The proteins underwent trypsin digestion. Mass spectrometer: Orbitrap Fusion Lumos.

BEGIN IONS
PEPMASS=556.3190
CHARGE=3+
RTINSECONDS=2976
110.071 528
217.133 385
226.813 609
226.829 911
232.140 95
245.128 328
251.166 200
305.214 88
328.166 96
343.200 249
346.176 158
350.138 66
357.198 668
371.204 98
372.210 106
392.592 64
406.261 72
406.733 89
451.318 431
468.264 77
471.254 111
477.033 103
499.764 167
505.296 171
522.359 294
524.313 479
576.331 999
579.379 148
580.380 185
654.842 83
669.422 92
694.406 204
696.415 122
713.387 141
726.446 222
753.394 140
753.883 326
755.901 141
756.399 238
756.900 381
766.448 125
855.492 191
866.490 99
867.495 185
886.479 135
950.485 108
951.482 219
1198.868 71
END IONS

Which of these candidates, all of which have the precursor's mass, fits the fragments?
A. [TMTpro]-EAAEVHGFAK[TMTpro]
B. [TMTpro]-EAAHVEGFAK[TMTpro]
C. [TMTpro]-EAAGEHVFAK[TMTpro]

It's B: [TMTpro]-EAAHVEGFAK[TMTpro]. How many b and y ions match? 8 for A, 12 for B and 6 for C.

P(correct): 99%
Fragment matches: [(451.318, "y1"), (522.359, "y2"), (669.422, "y3"), (726.446, "y4"), (855.492, "y5"), (505.296, "b2"), (576.331, "b3"), (713.387, "b4"), (357.198, "b4²⁺"), (406.733, "b5²⁺"), (471.254, "b6²⁺"), (499.764, "b7²⁺"), (406.261, "a1"), (110.071, "imm H"), (305.214, "intact tag")]